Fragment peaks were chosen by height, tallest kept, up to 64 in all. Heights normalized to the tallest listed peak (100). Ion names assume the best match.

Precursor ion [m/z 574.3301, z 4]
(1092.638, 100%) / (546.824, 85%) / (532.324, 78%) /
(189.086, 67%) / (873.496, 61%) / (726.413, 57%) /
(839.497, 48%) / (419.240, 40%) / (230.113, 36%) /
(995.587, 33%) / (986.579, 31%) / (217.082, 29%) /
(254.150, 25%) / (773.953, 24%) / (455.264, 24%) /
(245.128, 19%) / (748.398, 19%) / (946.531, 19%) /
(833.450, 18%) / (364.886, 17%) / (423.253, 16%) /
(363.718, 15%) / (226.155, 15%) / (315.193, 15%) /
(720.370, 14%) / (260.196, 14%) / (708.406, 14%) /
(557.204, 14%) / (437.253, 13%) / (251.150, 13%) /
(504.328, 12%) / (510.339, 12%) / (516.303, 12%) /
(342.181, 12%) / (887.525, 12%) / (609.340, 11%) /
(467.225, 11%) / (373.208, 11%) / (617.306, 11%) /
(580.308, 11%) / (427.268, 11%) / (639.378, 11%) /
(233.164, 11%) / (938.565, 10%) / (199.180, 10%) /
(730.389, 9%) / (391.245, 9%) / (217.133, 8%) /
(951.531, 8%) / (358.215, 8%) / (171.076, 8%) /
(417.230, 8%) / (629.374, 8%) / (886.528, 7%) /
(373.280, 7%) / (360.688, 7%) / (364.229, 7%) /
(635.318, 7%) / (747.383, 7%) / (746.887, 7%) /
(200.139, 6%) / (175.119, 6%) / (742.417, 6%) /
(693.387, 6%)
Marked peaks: 260.196 (y2), 373.280 (y3), 510.339 (y4), 639.378 (y5), 726.413 (y6), 839.497 (y7), 938.565 (y8), 995.587 (y9), 1092.638 (y10), 546.824 (y10^2), 364.886 (y10^3), 773.953 (y14^2), 516.303 (y14^3), 217.082 (b2), 635.318 (b6), 748.398 (b7), 708.406 (y6-H2O), 617.306 (b6-H2O), 730.389 (b7-H2O), 189.086 (a2), 217.133 (internal-PF-CO), 245.128 (internal-PF), 251.150 (internal-LH), 254.150 (internal-PGV), 342.181 (internal-PPF), 358.215 (internal-PFI), 419.240 (internal-PALH), 455.264 (internal-IPPF), 467.225 (internal-LSEH), 532.324 (internal-PALHI), 609.340 (internal-PPFIPG), 629.374 (internal-PALHIP)
Leading candidate: DTPALHIPPFIPGVLSEHLLK (confidence 99%)
Mods: none | Explained intensity: 66% | Bond coverage: 12 of 20 | Protein: Protein phosphatase 1 regulatory subunit 17 (PPP1R17, A0A6J2BK45) | Taxon: Zalophus californianus | Measured neutral mass: 2293.291 Da

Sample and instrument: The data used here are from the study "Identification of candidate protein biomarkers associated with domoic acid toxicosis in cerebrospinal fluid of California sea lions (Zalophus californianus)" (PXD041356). The sample material stems from Zalophus californianus. Sample details: material: cerebrospinal fluid; setting: stranded animals in rehabilitation, collected post-mortem. The digestion used trypsin. Acquisition was done on Orbitrap Fusion Lumos.